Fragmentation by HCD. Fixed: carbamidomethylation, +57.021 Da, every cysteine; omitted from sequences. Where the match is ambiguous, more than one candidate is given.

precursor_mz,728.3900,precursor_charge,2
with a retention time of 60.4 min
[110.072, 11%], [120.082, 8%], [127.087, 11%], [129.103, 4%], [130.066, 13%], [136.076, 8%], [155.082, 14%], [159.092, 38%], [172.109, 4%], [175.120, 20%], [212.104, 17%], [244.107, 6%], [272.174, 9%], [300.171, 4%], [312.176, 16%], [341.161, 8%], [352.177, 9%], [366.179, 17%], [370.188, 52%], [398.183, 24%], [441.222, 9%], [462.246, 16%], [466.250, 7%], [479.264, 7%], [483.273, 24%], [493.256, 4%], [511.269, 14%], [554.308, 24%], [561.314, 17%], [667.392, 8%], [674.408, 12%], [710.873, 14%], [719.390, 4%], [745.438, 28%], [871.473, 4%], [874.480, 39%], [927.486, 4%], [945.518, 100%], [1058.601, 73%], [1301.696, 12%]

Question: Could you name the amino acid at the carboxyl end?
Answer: Arginine, symbol R.

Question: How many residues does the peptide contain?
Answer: 13 residues in total.

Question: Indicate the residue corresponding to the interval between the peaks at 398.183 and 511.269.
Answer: The residue mass of leucine or isoleucine (L/I) is 113.084, which matches the gap of 113.086.

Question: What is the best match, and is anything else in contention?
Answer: GPGWLAEAIVTWR, very strong, 99%

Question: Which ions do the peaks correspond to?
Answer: 127.087 a(2) | 155.082 b(2) | 159.092 imm. W | 175.120 y(1) | 212.104 b(3) | 244.107 int. GW | 300.171 int. WL | 341.161 int. PGW | 370.188 a(4) | 398.183 b(4) | 462.246 y(3) | 483.273 a(5) | 493.256 b(5)-H2O | 511.269 b(5) | 561.314 y(4) | 674.408 y(5) | 719.390 prec-H2O^2 | 745.438 y(6) | 874.480 y(7) | 945.518 y(8) | 1058.601 y(9) | 1301.696 y(11)

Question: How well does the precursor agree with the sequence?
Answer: The error is -1.1 ppm relative to the theoretical m/z of 728.3908.

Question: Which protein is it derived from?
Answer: Decapping and exoribonuclease protein (DXO, O77932), residues 120 to 132.

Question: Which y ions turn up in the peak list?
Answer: y1, y3, y4, y5, y6, y7, y8, y9 and y11.